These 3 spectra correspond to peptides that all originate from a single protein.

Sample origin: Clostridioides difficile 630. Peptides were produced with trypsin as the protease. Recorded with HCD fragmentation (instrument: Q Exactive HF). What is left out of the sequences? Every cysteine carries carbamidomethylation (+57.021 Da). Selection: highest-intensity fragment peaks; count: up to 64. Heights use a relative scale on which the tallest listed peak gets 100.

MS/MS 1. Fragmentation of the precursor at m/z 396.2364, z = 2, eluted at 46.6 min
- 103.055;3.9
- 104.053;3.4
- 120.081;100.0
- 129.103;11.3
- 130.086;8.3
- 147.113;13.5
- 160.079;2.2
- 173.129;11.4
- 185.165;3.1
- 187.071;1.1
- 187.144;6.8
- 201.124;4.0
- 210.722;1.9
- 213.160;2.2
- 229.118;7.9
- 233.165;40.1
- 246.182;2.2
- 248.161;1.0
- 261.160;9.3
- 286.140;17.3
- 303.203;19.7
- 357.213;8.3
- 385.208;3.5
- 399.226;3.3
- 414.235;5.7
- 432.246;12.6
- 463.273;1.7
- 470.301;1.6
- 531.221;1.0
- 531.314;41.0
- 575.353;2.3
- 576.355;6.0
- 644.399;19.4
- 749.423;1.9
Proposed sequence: FLVEGVK (99%)
Peak identities:
m/z 120.081: F immonium
m/z 129.103: y1-H2O
m/z 130.086: y1-NH3
m/z 147.113: y1
m/z 185.165: internal-LV-CO
m/z 187.071: internal-EG
m/z 201.124: internal-VE-CO
m/z 213.160: internal-LV
m/z 229.118: internal-VE
m/z 233.165: a2
m/z 246.182: y2
m/z 261.160: b2
m/z 286.140: internal-VEG
m/z 303.203: y3
m/z 385.208: internal-VEGV
m/z 399.226: internal-LVEG
m/z 414.235: y4-H2O
m/z 432.246: y4
m/z 531.314: y5
m/z 644.399: y6

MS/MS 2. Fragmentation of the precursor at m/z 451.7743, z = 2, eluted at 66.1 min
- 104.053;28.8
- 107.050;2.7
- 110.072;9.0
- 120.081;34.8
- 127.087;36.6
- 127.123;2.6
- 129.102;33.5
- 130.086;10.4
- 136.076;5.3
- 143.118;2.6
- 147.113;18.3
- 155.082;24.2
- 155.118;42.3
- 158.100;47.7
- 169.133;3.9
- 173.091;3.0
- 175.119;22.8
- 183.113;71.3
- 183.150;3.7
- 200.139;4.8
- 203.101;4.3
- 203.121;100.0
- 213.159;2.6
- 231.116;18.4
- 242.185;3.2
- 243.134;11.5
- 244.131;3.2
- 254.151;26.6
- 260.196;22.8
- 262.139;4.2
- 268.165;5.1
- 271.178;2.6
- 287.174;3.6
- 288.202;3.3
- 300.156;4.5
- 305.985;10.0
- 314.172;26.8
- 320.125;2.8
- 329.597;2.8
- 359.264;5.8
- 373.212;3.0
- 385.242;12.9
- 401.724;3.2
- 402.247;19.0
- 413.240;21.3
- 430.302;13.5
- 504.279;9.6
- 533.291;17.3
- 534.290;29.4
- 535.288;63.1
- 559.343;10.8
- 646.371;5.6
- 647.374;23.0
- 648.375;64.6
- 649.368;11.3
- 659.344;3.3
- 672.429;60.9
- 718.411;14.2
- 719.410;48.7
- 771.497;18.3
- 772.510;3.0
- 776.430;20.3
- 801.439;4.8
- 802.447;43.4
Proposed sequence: MVLEAVLK (99%)
Peak identities:
m/z 104.053: M immonium
m/z 129.102: y1-H2O
m/z 130.086: y1-NH3
m/z 147.113: y1
m/z 203.121: a2
m/z 231.116: b2
m/z 242.185: y2-H2O
m/z 260.196: y2
m/z 300.156: internal-EAV
m/z 314.172: internal-LEA
m/z 359.264: y3
m/z 413.240: internal-VLEA
m/z 430.302: y4
m/z 559.343: y5
m/z 672.429: y6
m/z 771.497: y7

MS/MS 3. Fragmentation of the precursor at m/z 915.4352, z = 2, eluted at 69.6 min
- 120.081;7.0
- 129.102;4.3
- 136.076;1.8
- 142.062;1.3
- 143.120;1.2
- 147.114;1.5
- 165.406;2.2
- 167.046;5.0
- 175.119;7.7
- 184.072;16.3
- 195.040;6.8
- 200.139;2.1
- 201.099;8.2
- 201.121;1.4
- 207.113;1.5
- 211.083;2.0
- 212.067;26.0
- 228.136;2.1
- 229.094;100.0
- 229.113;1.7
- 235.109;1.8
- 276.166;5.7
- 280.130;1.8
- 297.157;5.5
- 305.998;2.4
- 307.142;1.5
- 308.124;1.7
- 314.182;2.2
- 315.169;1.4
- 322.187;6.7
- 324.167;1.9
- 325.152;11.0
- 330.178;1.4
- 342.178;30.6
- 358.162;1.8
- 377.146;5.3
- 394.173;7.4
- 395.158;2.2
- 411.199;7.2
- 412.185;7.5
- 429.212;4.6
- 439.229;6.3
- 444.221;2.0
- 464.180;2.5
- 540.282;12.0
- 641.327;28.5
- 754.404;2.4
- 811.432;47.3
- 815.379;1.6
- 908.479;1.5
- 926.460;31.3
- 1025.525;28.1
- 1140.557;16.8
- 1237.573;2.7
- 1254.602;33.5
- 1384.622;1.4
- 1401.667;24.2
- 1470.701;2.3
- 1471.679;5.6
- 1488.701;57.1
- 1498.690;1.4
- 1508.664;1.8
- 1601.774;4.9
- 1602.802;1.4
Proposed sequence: NNISFNDVDGITTYTR (99%)
Peak identities:
m/z 120.081: F immonium
m/z 136.076: Y immonium
m/z 175.119: y1
m/z 200.139: internal-NI-CO
m/z 201.099: a2
m/z 207.113: internal-SF-CO
m/z 211.083: b2-H2O
m/z 212.067: b2-NH3
m/z 228.136: internal-NI
m/z 229.094: b2
m/z 235.109: internal-SF
m/z 276.166: y2
m/z 297.157: internal-NIS-H2O
m/z 314.182: a3
m/z 315.169: internal-NIS
m/z 324.167: b3-H2O
m/z 325.152: b3-NH3
m/z 342.178: b3
m/z 377.146: internal-FND
m/z 411.199: b4-H2O
m/z 412.185: b4-NH3
m/z 429.212: b4
m/z 439.229: y3
m/z 464.180: internal-SFND
m/z 540.282: y4
m/z 641.327: y5
m/z 754.404: y6
m/z 811.432: y7
m/z 926.460: y8
m/z 1025.525: y9
m/z 1140.557: y10
m/z 1237.573: y11-NH3
m/z 1254.602: y11
m/z 1401.667: y12
m/z 1470.701: y13-H2O
m/z 1471.679: y13-NH3
m/z 1488.701: y13
m/z 1601.774: y14

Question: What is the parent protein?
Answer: Rna-binding protein (CD630_13110, W8W0T8).

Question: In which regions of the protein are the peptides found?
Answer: FLVEGVK (62-68), NNISFNDVDGITTYTR (228-243), MVLEAVLK (304-311).

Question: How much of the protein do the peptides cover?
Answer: Residues covered: 31; residues in the protein: 313; coverage: 10%.